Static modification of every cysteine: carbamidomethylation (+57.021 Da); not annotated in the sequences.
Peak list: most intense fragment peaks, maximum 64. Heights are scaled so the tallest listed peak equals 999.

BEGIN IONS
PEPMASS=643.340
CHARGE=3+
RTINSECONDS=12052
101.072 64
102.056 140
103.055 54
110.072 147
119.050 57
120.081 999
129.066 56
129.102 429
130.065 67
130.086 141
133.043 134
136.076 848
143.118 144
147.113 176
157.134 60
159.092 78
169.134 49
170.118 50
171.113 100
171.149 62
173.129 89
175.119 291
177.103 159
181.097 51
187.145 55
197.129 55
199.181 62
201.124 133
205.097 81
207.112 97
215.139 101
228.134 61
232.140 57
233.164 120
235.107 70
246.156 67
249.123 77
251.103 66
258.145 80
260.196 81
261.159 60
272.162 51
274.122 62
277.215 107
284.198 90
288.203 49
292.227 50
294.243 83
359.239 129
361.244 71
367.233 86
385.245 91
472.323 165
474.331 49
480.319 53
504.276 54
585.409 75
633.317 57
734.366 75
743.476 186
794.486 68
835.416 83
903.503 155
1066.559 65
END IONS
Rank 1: VGLTNYAAAYCTGLLLAR as its M+1 isotope (60%); or VGLTN[Deamidated]YAAAYCTGLLLAR (30%)
Labelled peaks under the best match: y1 at 175.119, y2 at 246.156, y3 at 359.239, y4 at 472.323, y5 at 585.409, y7 at 743.476, y8 at 903.503, y9 at 1066.559, a2 at 129.102, int(GLT) at 272.162, int(GLL) at 284.198, int(TGLL) at 385.245, imm C(cam) at 133.043, imm Y at 136.076

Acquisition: Sample organism: Homo sapiens. The sample: material: peripheral blood mononuclear cells; treatment: untreated control; extract: nuclear proteins; method: Q Exactive LC-MS/MS. Protease: trypsin. The spectra were recorded with HCD fragmentation.